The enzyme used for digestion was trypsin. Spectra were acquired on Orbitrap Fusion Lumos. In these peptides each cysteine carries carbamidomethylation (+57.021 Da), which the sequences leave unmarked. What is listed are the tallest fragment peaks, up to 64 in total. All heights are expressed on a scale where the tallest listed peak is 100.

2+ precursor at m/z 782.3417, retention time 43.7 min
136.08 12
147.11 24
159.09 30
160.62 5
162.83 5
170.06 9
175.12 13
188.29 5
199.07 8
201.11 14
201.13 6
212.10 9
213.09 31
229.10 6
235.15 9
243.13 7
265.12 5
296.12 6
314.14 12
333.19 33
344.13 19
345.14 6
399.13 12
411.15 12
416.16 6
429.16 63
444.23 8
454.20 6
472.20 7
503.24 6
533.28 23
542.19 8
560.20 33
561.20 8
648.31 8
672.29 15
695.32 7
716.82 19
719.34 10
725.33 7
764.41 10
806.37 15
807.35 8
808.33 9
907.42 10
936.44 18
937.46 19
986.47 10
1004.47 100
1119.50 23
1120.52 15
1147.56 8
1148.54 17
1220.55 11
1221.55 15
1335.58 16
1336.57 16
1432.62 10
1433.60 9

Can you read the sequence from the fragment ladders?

Precursor (2+) at m/z 782.3417: neutral mass 1562.669 Da.

From the C-terminus, the y series, with water plus one proton (19.018) as its origin:
y1 147.11: +128.09 = K
y2 333.19: +186.08 = W
y4 533.28: +200.09 = a gap, perhaps A + E
y5 648.31: +115.03 = D
y7 806.37: +158.06 = a gap, perhaps A + S, or G + T
y8 907.42: +101.05 = T
y9 1004.47: +97.05 = P
y10 1119.50: +115.03 = D
y11 1220.55: +101.05 = T
y12 1335.58: +115.03 = D
y13 1432.62: +97.04 = P
Between the last y ion and the whole peptide (MH+): 131.06 = M

b ladder as read from the N-terminus, with a proton (1.007) as the base:
b2 229.10: +228.09 = a gap, perhaps D + L/I, or E + V, or M + P, or N + N
b3 344.13: +115.03 = D
b5 560.20: +216.07 = a gap, perhaps D + T, or E + S

These steps get as far as MPDTDPT(158.06 Da)D(200.09 Da)WK, leaving the gaps open.

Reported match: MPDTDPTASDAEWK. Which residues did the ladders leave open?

158.06: AS, 158.069 by calculation
200.09: AE, 200.080 by calculation
Peptide mass: 1562.656 Da (calculated).

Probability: 99%
Fragment matches:
mz,ion
1004.47,y(9)
429.16,internal PDTD
560.20,b(5)
333.19,y(2)
213.09,internal PD
159.09,W immonium
147.11,y(1)
1119.50,y(10)
533.28,y(4)
716.82,y(13)^2+
344.13,b(3)
1335.58,y(12)
1221.55,y(11) M+1
806.37,y(7)
201.11,a(2)
314.14,internal PDT
1220.55,y(11)
907.42,y(8)
986.47,y(9)-18
1432.62,y(13)
444.23,y(3)-18
648.31,y(5)
542.19,b(5)-18
229.10,b(2)
296.12,internal PDT-18
345.14,internal ASDA